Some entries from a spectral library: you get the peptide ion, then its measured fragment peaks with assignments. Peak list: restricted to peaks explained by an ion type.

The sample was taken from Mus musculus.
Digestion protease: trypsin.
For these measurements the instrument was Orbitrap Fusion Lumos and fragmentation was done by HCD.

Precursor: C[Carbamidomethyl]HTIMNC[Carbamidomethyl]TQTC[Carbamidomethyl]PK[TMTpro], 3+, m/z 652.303
m/z 101.071 (I 4) <imm(Q)>
m/z 104.053 (I 3) <imm(M)>
m/z 110.071 (I 3) <imm(H)>
m/z 212.103 (I 7) <int TQ-18>
m/z 230.114 (I 4) <int TQ>
m/z 234.090 (I 1) <int C[Carbamidomethyl]T-28>
m/z 246.091 (I 2) <int MN>
m/z 262.086 (I 4) <int C[Carbamidomethyl]T>
m/z 274.690 (I 17) <y2^2>
m/z 275.081 (I 4) <int NC[Carbamidomethyl]>
m/z 298.097 (I 22) <b2>
m/z 305.214 (I 6) <tag ion>
m/z 354.705 (I 2) <y3^2>
m/z 372.133 (I 2) <int C[Carbamidomethyl]TQ-18>
m/z 379.160 (I 2) <b6^2>
m/z 381.135 (I 5) <b3-18>
m/z 390.143 (I 2) <int C[Carbamidomethyl]TQ>
m/z 399.145 (I 12) <b3>
m/z 451.320 (I 30) <y1>
m/z 459.176 (I 2) <b7^2>
m/z 460.253 (I 1) <y5-18^2>
m/z 484.234 (I 2) <a4>
m/z 494.219 (I 10) <b4-18>
m/z 500.693 (I 1) <b8-18^2>
m/z 512.229 (I 13) <b4>
m/z 548.373 (I 100) <y2>
m/z 625.259 (I 2) <b5-18>
m/z 643.269 (I 13) <b5>
m/z 690.389 (I 2) <y3-18>
m/z 691.381 (I 2) <y3-17>
m/z 708.405 (I 9) <y3>
m/z 729.318 (I 1) <a6>
m/z 739.301 (I 3) <b6-18>
m/z 740.289 (I 2) <b6-17>
m/z 757.312 (I 11) <b6>
m/z 809.453 (I 11) <y4>
m/z 899.329 (I 2) <b7-18>
m/z 917.344 (I 6) <b7>
m/z 1000.386 (I 4) <b8-18>
m/z 1018.389 (I 3) <b8>
m/z 1128.438 (I 1) <b9-18>
m/z 1146.448 (I 2) <b9>
m/z 1229.486 (I 2) <b10-18>
Certainty: almost certain, 99%

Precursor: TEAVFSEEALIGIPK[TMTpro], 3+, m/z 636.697
m/z 102.055 (I 5) <imm(E)>
m/z 120.081 (I 32) <imm(F)>
m/z 203.103 (I 4) <a2>
m/z 231.097 (I 8) <b2>
m/z 274.690 (I 23) <y2^2>
m/z 284.124 (I 5) <b3-18>
m/z 302.135 (I 11) <b3>
m/z 305.215 (I 39) <tag ion>
m/z 401.201 (I 5) <b4>
m/z 451.320 (I 100) <y1>
m/z 508.344 (I 3) <y7^2>
m/z 548.374 (I 91) <y2>
m/z 718.480 (I 8) <y4>
m/z 875.379 (I 3) <b8-18>
m/z 893.387 (I 5) <b8>
m/z 946.415 (I 4) <b9-18>
m/z 964.422 (I 9) <b9>
Certainty: almost certain, 99%

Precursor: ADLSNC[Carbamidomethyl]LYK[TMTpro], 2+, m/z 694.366
m/z 136.076 (I 8) <imm(Y)>
m/z 159.076 (I 2) <a2>
m/z 183.112 (I 2) <int LS-18>
m/z 187.071 (I 4) <b2>
m/z 201.123 (I 8) <int LS>
m/z 202.082 (I 4) <int SN>
m/z 229.118 (I 2) <int DL>
m/z 246.127 (I 6) <int C[Carbamidomethyl]L-28>
m/z 272.160 (I 2) <a3>
m/z 274.122 (I 4) <int C[Carbamidomethyl]L>
m/z 275.081 (I 8) <int NC[Carbamidomethyl]>
m/z 297.156 (I 2) <int LSN-18>
m/z 298.140 (I 4) <int DLS-18>
m/z 300.156 (I 9) <b3>
m/z 305.214 (I 8) <tag ion>
m/z 315.166 (I 2) <int LSN>
m/z 316.150 (I 3) <int DLS>
m/z 362.113 (I 10) <int SNC[Carbamidomethyl]>
m/z 369.177 (I 7) <b4-18>
m/z 387.187 (I 4) <b4>
m/z 388.166 (I 2) <int NC[Carbamidomethyl]L>
m/z 451.320 (I 67) <y1>
m/z 475.198 (I 4) <int LSNC[Carbamidomethyl]>
m/z 483.220 (I 3) <b5-18>
m/z 501.231 (I 6) <b5>
m/z 614.384 (I 100) <y2>
m/z 644.236 (I 3) <b6-17>
m/z 661.260 (I 3) <b6>
m/z 727.468 (I 38) <y3>
m/z 887.499 (I 18) <y4>
m/z 984.517 (I 2) <y5-17>
m/z 1001.541 (I 11) <y5>
m/z 1071.545 (I 2) <y6-17>
m/z 1088.575 (I 6) <y6>
Certainty: almost certain, 99%